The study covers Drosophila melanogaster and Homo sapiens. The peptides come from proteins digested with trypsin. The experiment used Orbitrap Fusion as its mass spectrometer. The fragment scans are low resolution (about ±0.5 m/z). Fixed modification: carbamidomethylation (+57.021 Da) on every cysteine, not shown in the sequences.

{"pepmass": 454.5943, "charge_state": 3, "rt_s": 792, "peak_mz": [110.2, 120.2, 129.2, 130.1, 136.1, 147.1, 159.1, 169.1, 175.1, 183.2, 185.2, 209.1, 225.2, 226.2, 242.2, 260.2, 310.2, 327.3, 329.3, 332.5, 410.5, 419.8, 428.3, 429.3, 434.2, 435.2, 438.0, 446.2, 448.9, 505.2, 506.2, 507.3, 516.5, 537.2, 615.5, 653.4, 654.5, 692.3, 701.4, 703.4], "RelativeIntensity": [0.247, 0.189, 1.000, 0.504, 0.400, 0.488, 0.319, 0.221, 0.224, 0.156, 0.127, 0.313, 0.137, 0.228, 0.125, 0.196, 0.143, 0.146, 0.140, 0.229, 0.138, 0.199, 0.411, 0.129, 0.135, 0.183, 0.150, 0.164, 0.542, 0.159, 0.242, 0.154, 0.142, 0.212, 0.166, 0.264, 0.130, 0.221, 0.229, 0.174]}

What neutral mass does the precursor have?
Take the m/z, subtract 1.00728, multiply what remains by 3, and you get 1360.761 Da.

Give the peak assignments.
ion	m/z
immonium H	110.2
y1-H2O	129.2
y1	147.1
immonium W	159.1
y2-H2O	242.2
y2	260.2
y6++	327.3
y4	428.3
y4 isotope	429.3
b4-H2O	434.2
b4-NH3	435.2
parent-H2O+++	448.9
b5-H2O	505.2
b5-NH3	506.2
b9++	516.5
y6	653.4
y6 isotope	654.5

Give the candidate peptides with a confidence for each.
QSVHAWPKPAIK - 0.99

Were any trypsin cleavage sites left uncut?
There are none.

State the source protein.
Integrator complex subunit 7 (defl, Q9VT41, Drosophila melanogaster), residues 284 to 295.

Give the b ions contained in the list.
b9.

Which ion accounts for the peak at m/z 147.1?
Ion y1 is the peak at m/z 147.1: the last residue (K), charge 1+.